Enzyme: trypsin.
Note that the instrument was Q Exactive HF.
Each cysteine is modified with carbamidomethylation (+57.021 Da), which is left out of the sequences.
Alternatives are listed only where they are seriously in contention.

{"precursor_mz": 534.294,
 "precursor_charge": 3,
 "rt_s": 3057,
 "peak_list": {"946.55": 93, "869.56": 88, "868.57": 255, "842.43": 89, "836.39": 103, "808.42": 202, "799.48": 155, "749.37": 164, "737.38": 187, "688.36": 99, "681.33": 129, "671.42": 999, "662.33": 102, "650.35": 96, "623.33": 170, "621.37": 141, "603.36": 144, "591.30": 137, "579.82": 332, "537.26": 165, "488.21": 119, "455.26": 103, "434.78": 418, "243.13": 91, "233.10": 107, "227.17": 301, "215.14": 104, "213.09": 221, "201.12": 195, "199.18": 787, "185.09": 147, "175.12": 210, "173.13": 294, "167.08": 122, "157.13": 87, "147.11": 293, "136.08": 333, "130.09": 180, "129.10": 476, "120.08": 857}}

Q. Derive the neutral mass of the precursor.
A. (m/z − 1.00728) × 3 = 1599.860 Da.

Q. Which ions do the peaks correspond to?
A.
175.12 → y1
671.42 → y6
799.48 → y7
946.55 → y8
579.82 → y10++
623.33 → y11++
227.17 → b2
199.18 → a2
167.08 → internal SP-H2O
173.13 → internal SI-CO
185.09 → internal SP
201.12 → internal SI
213.09 → internal PD
215.14 → internal LE-CO
243.13 → internal LE
488.21 → internal PDFQ
120.08 → immonium F

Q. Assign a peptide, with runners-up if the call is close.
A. LLESPDFQPSIAKR - 99%

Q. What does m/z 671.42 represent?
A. At m/z 671.42 the ion is y6, which denotes the last 6 residues (PSIAKR), charge 1+.

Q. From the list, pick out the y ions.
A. y1, y6, y7, y8, y10 and y11.